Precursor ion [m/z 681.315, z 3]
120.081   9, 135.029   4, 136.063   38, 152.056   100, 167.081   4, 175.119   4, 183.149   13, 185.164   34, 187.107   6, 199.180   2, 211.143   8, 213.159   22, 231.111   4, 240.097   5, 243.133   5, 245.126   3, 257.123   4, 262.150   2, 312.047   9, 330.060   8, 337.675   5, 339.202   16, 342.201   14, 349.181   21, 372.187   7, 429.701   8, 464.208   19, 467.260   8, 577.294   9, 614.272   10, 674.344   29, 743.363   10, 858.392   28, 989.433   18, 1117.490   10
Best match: VLEFPLQQMDS(+79.97)PLDSSR
Match probability: 99%
Formula: C85H137N22O32PS
Explained intensity: 62%
Bond coverage: 8 of 16
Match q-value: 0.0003
Organism: Homo sapiens
Observed mass: 2040.923 Da
Cleavage: one end was not made by the enzyme
Order not shown by the fragments: V1-L2, F4-S11
Annotated peaks: 120.081 (immonium F), 175.119 (y1), 183.149 (int(PL-CO)), 185.164 (a2), 211.143 (int(PL)), 213.159 (b2), 243.133 (int(LE)), 245.126 (y2-NH3), 257.123 (int(QQ)), 262.150 (y2), 337.675 (y6++), 339.202 (int(PLQ)), 342.201 (b3), 349.181 (y3), 372.187 (y7-H3PO4++), 429.701 (y8-H3PO4++), 464.208 (y4), 467.260 (int(PLQQ)), 577.294 (y5), 674.344 (y6), 743.363 (y7-H3PO4), 858.392 (y8-H3PO4), 989.433 (y9-H3PO4), 1117.490 (y10-H3PO4)

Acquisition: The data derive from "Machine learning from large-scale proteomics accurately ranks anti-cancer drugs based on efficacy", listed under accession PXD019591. Organism: Homo sapiens. Recorded for this sample: material: cancer cell line. Proteins were proteolysed with trypsin. The instrument was Q Exactive Plus.